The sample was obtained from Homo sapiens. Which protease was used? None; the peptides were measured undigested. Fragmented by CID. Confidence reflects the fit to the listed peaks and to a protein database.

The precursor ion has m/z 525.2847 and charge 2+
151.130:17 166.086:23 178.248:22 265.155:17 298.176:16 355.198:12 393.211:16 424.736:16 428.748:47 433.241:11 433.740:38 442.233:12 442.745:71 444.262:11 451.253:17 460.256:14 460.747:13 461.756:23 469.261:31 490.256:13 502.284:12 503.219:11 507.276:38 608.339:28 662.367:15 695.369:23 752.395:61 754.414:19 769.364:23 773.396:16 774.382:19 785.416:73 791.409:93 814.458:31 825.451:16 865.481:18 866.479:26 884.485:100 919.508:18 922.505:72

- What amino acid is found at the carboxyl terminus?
  The residue is phenylalanine (F).

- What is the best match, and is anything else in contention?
  SPLGSTGGKVF
Posterior probability: 0.98

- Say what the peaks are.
  884.485 is b10; 785.416 is b9; 442.745 is b10++; 752.395 is y8; 433.740 is b10-H2O++; 608.339 is y6; 866.479 is b10-H2O; 166.086 is y1; 695.369 is y7; 865.481 is y9; 265.155 is y2; 393.211 is b9++; 298.176 is b3; 442.233 is b5; 355.198 is b4; 433.241 is y9++
Further peaks fit a co-eluting peptide: KPAFFAEKL (2+), giving 444.262 is b4; 662.367 is b6; 754.414 is y6; 791.409 is b7; 825.451 is y7; 919.508 is b8; 922.505 is y8